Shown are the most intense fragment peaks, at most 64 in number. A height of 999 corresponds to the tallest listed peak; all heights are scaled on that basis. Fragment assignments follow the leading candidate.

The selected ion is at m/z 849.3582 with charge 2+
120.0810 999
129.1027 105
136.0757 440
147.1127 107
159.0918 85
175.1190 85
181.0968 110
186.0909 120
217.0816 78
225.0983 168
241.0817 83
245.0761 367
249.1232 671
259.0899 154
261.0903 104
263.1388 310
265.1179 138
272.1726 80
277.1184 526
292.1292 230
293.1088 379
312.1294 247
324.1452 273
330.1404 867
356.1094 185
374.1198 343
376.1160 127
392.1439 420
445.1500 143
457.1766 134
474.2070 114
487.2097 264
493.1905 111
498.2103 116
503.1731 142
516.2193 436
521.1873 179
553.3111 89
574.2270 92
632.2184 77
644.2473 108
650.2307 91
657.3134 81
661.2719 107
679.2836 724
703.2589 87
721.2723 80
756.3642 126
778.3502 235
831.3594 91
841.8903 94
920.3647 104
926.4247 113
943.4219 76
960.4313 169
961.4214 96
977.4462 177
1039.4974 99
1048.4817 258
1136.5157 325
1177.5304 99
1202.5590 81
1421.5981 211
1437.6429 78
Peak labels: {"y3 +HSS": 330.1404, "y4 +W": 516.2193, "y5 +Y": 679.2836, "y6 +V": 778.3502, "y8 +QA": 977.4462, "y9 +A": 1048.4817, "y10 +E": 1177.5304, "y12 +DE": 1421.5981, "b2 +FE": 277.1184, "b3 +D": 392.1439, "b4 +E": 521.1873, "b5 +E": 650.2307, "b6 +A": 721.2723, "b8 +QA": 920.3647, "y3-H2O": 312.1294, "y4-H2O": 498.2103, "y5-H2O": 661.2719, "b4-H2O": 503.1731, "b5-H2O": 632.2184, "b6-H2O": 703.2589, "a2": 249.1232, "a4": 493.1905, "internal ED-CO": 217.0816, "internal HS": 225.0983, "internal EE-H2O": 241.0817, "internal ED": 245.0761, "internal EE": 259.0899, "internal VY": 263.1388, "internal WH": 324.1452, "internal EDE-H2O": 356.1094, "internal EDE": 374.1198, "internal YWH": 487.2097, "imm(F)": 120.0810, "imm(Y)": 136.0757, "imm(W)": 159.0918}
Top hit: FEDEEAQAVYWHSS, probability 99%
Mods: none
Formula: C76H100N18O27
Theoretical neutral mass: 1696.7005 Da
Precursor error: +0.8 ppm
Intensity explained: 72%
From protein: Threonine--tRNA ligase 1, cytoplasmic (TARS1, P26639)
Residues: 144-157
Organism: Homo sapiens
Stretches of unproven order: F1-E2, Q7-A8, H12-S14

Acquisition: This sample is of Homo sapiens origin. Sample details: material: peripheral blood mononuclear cell nuclear extract; treatment: none (nuclear proteome); extract: nuclear extract, FASP digest; method: label-free, SAX fractionation; fraction: SAX pH 3. Precursor fragmentation: HCD.